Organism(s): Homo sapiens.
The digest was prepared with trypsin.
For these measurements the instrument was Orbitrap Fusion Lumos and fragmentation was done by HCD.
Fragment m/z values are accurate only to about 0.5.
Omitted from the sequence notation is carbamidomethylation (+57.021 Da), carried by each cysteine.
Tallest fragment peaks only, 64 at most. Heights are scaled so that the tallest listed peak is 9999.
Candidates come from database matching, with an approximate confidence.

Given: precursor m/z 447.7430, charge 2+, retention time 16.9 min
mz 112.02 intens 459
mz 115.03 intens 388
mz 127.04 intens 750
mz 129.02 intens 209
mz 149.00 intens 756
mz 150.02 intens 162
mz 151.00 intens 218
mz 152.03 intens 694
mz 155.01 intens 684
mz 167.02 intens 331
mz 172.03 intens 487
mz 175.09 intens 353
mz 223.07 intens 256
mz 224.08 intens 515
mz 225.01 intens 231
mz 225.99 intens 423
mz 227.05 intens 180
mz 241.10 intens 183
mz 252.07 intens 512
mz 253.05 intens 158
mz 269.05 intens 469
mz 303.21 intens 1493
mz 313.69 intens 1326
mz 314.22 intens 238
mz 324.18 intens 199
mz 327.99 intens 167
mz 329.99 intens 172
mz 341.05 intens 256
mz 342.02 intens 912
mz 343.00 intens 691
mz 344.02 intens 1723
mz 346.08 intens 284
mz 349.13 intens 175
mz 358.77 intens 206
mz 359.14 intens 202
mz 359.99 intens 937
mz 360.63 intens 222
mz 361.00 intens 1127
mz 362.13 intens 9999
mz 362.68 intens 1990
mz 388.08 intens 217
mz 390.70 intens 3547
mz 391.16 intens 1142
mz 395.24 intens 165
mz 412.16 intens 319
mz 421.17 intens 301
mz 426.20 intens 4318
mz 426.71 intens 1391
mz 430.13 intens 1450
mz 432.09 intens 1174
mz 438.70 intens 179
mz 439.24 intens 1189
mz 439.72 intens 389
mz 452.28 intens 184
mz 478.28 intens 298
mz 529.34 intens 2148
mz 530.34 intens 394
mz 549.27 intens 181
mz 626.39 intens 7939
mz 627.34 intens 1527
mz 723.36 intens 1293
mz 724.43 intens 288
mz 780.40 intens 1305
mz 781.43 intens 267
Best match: (+43.01)-AGPPPEKR [fairly confident, 85%]; alternatively other [doubtful, 15%]
Formula: C38H63N13O12 | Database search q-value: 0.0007 | Protein's organism: Homo sapiens | Residues the ladder does not order: P5-E6
What each peak is: 362.13 -> y6²⁺, 626.39 -> y5, 390.70 -> y7²⁺, 529.34 -> y4, 627.34 -> y5 iso1, 303.21 -> y2, 313.69 -> y5²⁺, 780.40 -> y7, 723.36 -> y6, 172.03 -> b2, 269.05 -> b3, 530.34 -> y4 iso1, 115.03 -> b1, 175.09 -> y1, 724.43 -> y6 iso1, 781.43 -> y7 iso1, 241.10 -> a3